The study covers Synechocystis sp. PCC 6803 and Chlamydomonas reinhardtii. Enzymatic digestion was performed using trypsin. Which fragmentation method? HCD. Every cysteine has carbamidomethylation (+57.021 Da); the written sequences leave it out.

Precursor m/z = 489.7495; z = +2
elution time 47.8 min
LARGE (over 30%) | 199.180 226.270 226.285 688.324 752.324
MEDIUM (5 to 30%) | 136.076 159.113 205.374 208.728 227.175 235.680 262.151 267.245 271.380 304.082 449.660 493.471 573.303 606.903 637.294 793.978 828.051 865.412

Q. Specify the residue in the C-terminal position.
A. R, arginine.

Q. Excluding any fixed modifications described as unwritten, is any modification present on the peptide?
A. Yes; oxidation on M4.

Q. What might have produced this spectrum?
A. LIDM[Oxidation]LDSR [99%]

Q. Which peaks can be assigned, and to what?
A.
ion	m/z
a2	199.180
b2	227.175
y2	262.151
y5-64	573.303
y5	637.294
y6-64	688.324
y6	752.324
y7	865.412

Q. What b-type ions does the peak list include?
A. b2.

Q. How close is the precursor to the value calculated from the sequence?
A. Using the theoretical m/z of 489.7499, one obtains an error of -0.8 ppm.

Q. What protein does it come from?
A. RNA helicase (CHLRE_01g028200v5, A0A2K3E6J3, Chlamydomonas reinhardtii), residues 188 to 195.

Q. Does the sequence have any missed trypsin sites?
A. Zero missed sites.